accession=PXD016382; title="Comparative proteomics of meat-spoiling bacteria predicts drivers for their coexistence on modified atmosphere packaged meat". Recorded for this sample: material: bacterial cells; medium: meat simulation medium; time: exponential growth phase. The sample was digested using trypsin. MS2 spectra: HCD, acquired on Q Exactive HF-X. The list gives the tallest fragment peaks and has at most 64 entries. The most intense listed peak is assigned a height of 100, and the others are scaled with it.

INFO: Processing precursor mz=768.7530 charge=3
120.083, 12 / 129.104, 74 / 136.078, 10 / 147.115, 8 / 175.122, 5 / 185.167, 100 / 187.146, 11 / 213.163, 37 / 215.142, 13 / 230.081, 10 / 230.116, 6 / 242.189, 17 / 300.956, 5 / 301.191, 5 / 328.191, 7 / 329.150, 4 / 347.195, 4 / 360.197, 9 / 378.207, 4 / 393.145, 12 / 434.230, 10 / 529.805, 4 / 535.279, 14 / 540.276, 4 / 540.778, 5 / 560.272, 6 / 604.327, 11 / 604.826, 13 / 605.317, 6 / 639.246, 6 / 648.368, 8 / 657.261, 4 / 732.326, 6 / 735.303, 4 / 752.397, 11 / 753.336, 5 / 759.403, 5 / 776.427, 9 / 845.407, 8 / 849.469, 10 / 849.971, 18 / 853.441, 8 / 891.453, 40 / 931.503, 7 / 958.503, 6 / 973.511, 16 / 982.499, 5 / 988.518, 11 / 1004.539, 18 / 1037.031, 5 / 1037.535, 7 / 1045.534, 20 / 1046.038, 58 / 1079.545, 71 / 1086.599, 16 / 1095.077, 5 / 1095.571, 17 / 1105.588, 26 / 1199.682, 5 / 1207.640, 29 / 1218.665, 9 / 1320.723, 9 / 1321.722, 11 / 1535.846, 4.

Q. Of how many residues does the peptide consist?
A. Residues: 21.

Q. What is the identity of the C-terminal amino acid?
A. Lysine (K).

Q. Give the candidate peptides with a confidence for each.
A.
  LKPATEEGFILTIDQLTSAEK, 90%

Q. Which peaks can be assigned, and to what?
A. 147.115 y1 | 347.195 y3 | 434.230 y4 | 535.279 y5 | 648.368 y6 | 776.427 y7 | 891.453 y8 | 1004.539 y9 | 1105.588 y10 | 1218.665 y11 | 1535.846 y14 | 242.189 b2 | 973.511 b9 | 1086.599 b10 | 1199.682 b11 | 129.104 y1-H2O | 759.403 y7-NH3 | 752.397 b7-NH3 | 120.083 imm(F)